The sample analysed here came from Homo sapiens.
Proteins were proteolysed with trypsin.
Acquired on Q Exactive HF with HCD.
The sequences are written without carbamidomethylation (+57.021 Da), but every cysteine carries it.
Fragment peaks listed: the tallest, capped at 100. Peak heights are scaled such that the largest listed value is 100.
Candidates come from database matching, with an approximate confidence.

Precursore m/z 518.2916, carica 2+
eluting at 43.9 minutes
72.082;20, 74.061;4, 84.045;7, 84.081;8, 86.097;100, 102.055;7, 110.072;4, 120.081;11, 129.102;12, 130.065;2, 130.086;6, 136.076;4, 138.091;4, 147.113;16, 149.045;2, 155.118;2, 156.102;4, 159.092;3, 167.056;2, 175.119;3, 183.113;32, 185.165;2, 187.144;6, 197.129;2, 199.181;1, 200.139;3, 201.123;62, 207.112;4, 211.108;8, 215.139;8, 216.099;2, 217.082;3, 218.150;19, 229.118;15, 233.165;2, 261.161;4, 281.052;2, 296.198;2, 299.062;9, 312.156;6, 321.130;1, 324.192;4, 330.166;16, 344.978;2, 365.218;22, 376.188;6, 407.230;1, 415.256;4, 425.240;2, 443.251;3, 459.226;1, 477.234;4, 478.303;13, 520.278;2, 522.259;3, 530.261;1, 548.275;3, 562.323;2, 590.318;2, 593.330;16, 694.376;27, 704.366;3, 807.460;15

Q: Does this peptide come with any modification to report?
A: No, none to report.

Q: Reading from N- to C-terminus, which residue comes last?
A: K, lysine.

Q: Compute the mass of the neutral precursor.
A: The m/z less the proton mass (1.00728), all multiplied by 2, is 1034.569 Da.

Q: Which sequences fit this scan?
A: {"EVLTDIFAK": "99%"}

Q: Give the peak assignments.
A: 72.082 imm(V), 74.061 imm(T), 84.045 imm(E-H2O), 84.081 imm(K-NH3), 86.097 imm(L/I), 102.055 a1, 120.081 imm(F), 129.102 y1-H2O, 130.086 y1-NH3, 147.113 y1, 187.144 internal LT-CO, 197.129 internal LT-H2O, 200.139 y2-H2O, 201.123 a2, 211.108 b2-H2O, 215.139 internal LT, 217.082 internal TD, 218.150 y2, 229.118 b2, 233.165 internal IF-CO, 261.161 internal IF, 312.156 internal LTD-H2O, 324.192 b3-H2O, 330.166 internal LTD, 365.218 y3, 376.188 internal DIF, 415.256 a4, 425.240 b4-H2O, 443.251 b4, 477.234 internal TDIF, 478.303 y4, 593.330 y5, 694.376 y6, 807.460 y7

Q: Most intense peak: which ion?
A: The peak at m/z 86.097 belongs to imm(L/I), i.e. the immonium ion of leucine or isoleucine.

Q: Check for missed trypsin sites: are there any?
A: No missed sites.

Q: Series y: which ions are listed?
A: y1, y2, y3, y4, y5, y6 and y7.